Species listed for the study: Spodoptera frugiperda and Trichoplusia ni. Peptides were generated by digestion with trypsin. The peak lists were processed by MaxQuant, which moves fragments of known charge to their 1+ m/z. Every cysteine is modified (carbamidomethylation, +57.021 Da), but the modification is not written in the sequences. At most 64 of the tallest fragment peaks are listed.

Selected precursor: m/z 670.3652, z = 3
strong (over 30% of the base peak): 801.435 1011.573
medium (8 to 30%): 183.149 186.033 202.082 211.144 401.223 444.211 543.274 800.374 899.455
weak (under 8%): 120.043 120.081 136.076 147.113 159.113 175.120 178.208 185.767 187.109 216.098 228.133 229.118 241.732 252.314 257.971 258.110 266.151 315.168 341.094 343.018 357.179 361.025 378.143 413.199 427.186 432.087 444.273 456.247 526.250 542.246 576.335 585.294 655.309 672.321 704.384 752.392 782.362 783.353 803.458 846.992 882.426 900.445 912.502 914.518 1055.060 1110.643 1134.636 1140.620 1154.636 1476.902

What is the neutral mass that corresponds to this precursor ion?
Applying (m/z − 1.00728) × 3 yields 2008.074 Da.

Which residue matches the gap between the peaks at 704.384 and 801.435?
The gap is 97.051, which matches proline (P), residue mass 97.053.

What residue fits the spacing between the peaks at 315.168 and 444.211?
The two peaks differ by 129.043; this matches glutamate (E), residue mass 129.043.

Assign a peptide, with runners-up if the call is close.
SNLEVEQVVPLPSVEELK - very strong, 99%

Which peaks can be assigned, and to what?
m/z 147.113: y1
m/z 159.113: SV-CO internal
m/z 183.149: PL-CO internal
m/z 187.109: SV internal
m/z 202.082: b2
m/z 211.144: PL internal
m/z 228.133: NL internal
m/z 229.118: EV internal
m/z 258.110: EQ internal
m/z 315.168: b3
m/z 357.179: NLE internal
m/z 401.223: y7(2+)
m/z 427.186: b4-NH3
m/z 444.211: b4
m/z 456.247: NLEV internal
m/z 526.250: b5-NH3
m/z 542.246: PSVEE internal
m/z 543.274: b5
m/z 672.321: b6
m/z 704.384: y6
m/z 782.362: b7-H2O
m/z 783.353: b7-NH3
m/z 800.374: b7
m/z 801.435: y7
m/z 882.426: b8-NH3
m/z 899.455: b8
m/z 914.518: y8
m/z 1011.573: y9
m/z 1110.643: y10

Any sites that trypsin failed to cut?
No missed sites.

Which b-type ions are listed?
b2, b3, b4, b5, b6, b7 and b8.

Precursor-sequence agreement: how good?
From the calculated m/z, 670.3649, an error of +0.5 ppm follows.